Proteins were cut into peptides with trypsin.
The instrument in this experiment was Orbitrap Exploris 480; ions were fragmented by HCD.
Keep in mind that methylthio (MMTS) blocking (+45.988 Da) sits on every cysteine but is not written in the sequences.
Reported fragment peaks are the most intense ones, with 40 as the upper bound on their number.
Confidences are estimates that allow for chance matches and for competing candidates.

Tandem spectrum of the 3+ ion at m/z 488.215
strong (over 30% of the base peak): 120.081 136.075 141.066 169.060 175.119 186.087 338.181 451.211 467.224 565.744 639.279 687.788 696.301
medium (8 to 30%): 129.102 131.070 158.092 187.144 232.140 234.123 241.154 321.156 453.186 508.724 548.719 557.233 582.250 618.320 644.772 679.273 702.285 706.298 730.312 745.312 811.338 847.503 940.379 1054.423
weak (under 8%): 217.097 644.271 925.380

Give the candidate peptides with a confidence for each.
ANFNDRYDEYR - 0.99

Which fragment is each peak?
120.081 = Imm-F | 136.075 = Imm-Y | 158.092 = a2 | 169.060 = b2-NH3 | 175.119 = y1 | 186.087 = b2 | 321.156 = y2-NH3 | 338.181 = y2 | 451.211 = y6²⁺ | 467.224 = y3 | 508.724 = y7²⁺ | 557.233 = y8-NH3²⁺ | 565.744 = y8²⁺ | 582.250 = y4 | 639.279 = y9²⁺ | 687.788 = y10-NH3²⁺ | 696.301 = y10²⁺ | 745.312 = y5

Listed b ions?
b2.